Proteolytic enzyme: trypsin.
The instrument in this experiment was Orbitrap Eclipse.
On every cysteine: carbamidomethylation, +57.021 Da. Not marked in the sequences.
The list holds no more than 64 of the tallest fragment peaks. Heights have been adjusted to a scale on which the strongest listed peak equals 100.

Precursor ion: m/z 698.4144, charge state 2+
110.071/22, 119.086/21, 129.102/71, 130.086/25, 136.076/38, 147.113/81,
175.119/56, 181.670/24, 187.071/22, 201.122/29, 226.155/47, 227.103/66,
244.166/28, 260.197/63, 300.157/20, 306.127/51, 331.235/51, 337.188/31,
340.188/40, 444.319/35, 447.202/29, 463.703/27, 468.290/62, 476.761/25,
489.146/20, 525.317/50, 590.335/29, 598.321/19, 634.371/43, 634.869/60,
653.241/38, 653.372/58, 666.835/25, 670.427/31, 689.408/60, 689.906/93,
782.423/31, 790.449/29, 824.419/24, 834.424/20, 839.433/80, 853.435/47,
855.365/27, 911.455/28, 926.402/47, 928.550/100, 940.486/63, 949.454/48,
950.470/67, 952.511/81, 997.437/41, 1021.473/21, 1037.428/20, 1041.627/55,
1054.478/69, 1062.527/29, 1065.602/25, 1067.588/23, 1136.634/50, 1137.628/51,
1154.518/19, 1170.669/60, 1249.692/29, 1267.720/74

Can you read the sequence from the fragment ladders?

The precursor is at m/z 698.4144, its charge is 2+, and its neutral mass is 1394.814 Da.

Reading from the C-terminal end, the y series starts at water plus a proton (19.018):
y1 147.113: +128.095 = K
y2 260.197: +113.084 = L/I
y3 331.235: +71.038 = A
y4 444.319: +113.084 = L/I
y ion 928.550: +484.231 = a gap, not read here
y ion 1041.627: +113.077 = L/I
y ion 1170.669: +129.042 = E
y ion 1267.720: +97.051 = P
From the last y ion to the intact peptide (MH+): 128.10 = K

b ladder as read from the N-terminus, with a proton (1.007) as the base:
b2 226.155: +225.148 = a gap that could be K + P
b4 468.290: +242.135 = a gap that could be E + L/I, or K + N
b ion 853.435: +385.145 = a gap, not read here
b ion 952.511: +99.076 = V
b ion 1065.602: +113.091 = L/I
b ion 1136.634: +71.032 = A
Subtract the last b ion from the whole peptide (MH+, less water): 241.18 = a gap that could be K + L/I

Combined: KPEL[385.145 Da]VLALK. These steps give only the mass of each gap. Leu and Ile weigh the same, so both are written L.

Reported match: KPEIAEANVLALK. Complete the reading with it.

AEAN weighs 385.160, for the gap of 385.145.
Its calculated mass is 1394.813 Da, and the precursor gives 1394.814.

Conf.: confident
Marked peaks:
  129.102 y1-H2O
  130.086 y1-NH3
  147.113 y1
  226.155 b2
  227.103 int PE
  260.197 y2
  331.235 y3
  337.188 b3-H2O
  340.188 int PEI
  444.319 y4
  468.290 b4
  476.761 b9++
  634.371 y12++
  634.869 y12++ M+1
  689.408 precursor-H2O++
  689.906 precursor-NH3++
  853.435 b8
  928.550 y9
  952.511 b9
  1041.627 y10
  1065.602 b10
  1136.634 b11
  1137.628 b11 M+1
  1170.669 y11
  1249.692 b12
  1267.720 y12